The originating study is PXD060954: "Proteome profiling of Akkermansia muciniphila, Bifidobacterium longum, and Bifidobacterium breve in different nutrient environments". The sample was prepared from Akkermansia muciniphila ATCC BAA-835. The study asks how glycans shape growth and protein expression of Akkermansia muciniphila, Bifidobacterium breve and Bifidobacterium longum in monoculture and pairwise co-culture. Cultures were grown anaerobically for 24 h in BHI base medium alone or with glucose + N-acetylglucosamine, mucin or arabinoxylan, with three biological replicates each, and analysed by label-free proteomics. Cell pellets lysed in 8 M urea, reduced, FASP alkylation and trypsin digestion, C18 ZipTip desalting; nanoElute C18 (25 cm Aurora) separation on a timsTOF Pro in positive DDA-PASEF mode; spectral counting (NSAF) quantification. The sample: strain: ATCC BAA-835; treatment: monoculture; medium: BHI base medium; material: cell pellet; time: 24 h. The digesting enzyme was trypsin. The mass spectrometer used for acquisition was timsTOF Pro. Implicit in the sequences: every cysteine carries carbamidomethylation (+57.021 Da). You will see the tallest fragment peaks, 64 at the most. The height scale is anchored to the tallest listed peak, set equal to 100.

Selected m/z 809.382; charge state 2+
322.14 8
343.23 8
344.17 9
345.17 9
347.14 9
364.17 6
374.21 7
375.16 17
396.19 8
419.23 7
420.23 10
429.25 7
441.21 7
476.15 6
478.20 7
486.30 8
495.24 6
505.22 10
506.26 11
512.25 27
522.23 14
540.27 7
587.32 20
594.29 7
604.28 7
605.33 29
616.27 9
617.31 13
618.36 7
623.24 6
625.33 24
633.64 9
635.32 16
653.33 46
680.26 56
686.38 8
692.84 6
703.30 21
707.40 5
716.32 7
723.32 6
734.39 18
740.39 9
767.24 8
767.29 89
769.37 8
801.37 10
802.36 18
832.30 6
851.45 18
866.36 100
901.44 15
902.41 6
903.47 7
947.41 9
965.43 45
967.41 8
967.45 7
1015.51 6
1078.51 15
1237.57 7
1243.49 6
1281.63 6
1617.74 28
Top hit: FSFSALVVSGDM(ox)EGR
ID confidence: 90%
PTMs: oxidation on M12 | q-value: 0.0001 | Taxon: Akkermansia muciniphila | Measured neutral mass: 1616.749 Da
Peak annotations: 623.24: y5 | 680.26: y6 | 767.29: y7 | 866.36: y8 | 965.43: y9 | 1078.51: y10 | 653.33: b6 | 851.45: b8 | 616.27: y6-64 | 703.30: y7-64 | 802.36: y8-64 | 901.44: y9-64 | 947.41: y9-18 | 522.23: b5-18 | 635.32: b6-18 | 734.39: b7-18 | 625.33: a6 | 1617.74: p | 322.14: internal-SFS